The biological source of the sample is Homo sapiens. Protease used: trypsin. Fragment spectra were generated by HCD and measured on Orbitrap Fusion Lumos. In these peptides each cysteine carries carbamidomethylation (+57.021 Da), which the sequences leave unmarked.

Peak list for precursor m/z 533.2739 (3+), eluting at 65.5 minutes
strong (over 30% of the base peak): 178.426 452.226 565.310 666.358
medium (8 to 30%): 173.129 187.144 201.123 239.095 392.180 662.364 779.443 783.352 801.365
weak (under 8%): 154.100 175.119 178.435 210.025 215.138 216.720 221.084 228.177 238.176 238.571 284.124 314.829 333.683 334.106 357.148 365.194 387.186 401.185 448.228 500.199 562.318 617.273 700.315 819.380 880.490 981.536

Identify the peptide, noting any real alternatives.
#1 VTDATETTITISW[Trp->Kynurenin]R	fairly confident, 90%

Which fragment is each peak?
173.129 → a2
175.119 → y1
187.144 → TI-28 internal
201.123 → b2
215.138 → TI internal
333.683 → y5^2+
365.194 → y2
387.186 → b4
452.226 → y3
565.310 → y4
617.273 → b6
666.358 → y5
700.315 → b7-18
779.443 → y6
801.365 → b8-18
819.380 → b8
880.490 → y7
981.536 → y8

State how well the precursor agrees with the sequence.
Calculated m/z 533.2738 implies an error of +0.2 ppm.

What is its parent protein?
Fibronectin (FN1, P02751), residues 1913 to 1926.